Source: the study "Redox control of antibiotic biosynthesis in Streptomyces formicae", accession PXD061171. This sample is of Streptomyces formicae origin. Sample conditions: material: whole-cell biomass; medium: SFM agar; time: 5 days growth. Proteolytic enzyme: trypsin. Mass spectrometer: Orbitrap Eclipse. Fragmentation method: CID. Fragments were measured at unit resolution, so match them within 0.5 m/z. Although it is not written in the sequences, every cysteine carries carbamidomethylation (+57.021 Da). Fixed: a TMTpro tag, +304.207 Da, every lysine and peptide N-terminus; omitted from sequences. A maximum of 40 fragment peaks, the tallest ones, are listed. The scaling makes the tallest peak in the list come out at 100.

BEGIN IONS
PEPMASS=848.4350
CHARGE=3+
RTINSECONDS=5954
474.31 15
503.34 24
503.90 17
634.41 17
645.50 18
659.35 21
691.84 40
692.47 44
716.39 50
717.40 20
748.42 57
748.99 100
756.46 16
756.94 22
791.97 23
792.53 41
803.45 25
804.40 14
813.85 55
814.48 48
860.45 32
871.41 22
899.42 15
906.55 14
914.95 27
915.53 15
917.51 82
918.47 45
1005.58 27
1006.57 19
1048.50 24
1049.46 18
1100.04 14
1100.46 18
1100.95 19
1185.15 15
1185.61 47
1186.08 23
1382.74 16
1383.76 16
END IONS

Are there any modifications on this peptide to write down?
No reportable modification.

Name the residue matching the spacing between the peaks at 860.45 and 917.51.
Gap: 57.06 | Match: glycine (G) | Residue mass: 57.02

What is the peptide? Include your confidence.
1. IQVFNVDFDLMGGSGGQEGIR, probability 99%

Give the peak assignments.
y(4) 474.31 | y(6) 659.35 | y(7) 716.39 | y(8) 803.45 | y(9) 860.45 | y(10) 917.51 | y(11) 1048.50 | b(3) 645.50 | b(4) 792.53 | b(5) 906.55 | b(6) 1005.58 | b(6)^2 503.34 | b(8)^2 634.41 | b(9) 1382.74 | b(9)^2 691.84 | b(10)^2 748.42 | b(11)^2 813.85 | b(13)^2 871.41 | b(14)^2 914.95 | b(18)^2 1100.46 | b(20)^2 1185.15 | y(10)-H2O 899.42 | y(7)+i 717.40 | y(8)+i 804.40 | y(10)+i 918.47 | b(6)+i 1006.57 | y(11)+i 1049.46 | b(9)+i 1383.76

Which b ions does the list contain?
b3, b4, b5, b6, b8, b9, b10, b11, b13, b14, b18 and b20.

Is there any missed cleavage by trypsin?
Missed cleavages: none.

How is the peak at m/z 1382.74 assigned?
The ion b(9) accounts for m/z 1382.74: the first 9 residues (IQVFNVDFD), charge 1+.

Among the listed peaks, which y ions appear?
y4, y6, y7, y8, y9, y10 and y11.